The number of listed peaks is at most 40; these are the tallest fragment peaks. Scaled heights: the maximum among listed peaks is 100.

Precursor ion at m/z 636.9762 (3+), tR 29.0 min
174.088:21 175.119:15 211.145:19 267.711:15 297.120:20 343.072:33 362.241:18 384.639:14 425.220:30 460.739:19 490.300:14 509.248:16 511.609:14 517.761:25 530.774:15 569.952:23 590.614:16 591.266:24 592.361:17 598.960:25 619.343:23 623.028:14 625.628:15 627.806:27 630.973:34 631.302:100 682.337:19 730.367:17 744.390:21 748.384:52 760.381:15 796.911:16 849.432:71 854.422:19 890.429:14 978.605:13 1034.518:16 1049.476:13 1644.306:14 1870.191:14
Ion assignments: 631.302 (parent-NH3+++), 849.432 (y7+), 748.384 (y6+), 630.973 (parent-H2O+++), 425.220 (y7++), 598.960 (y16+++), 517.761 (y9++), 619.343 (y5+), 569.952 (y15+++), 174.088 (a2+), 682.337 (y12++), 460.739 (y8++), 854.422 (y15++), 362.241 (y3+), 730.367 (y6-H2O+), 796.911 (y14++), 1034.518 (y9+), 509.248 (y9-NH3++), 760.381 (b7+), 490.300 (y4+)
Peptide: NSDKTTLDNATEEQSKK
Posterior probability: 99%
Formula: C76H129N23O34
Calculated mass: 1907.9072 Da
Mass error: -0.2 ppm
Backbone bonds with an ion: 12 of 16
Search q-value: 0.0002
Precursor neutral mass: 1907.907 Da
Order not shown by the fragments: K4-T5, T6-L7, S15-K17

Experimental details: In terms of species, the sample is from Drosophila melanogaster. Proteins were cut into peptides with trypsin. Spectra from Q Exactive Plus, fragmentation method HCD.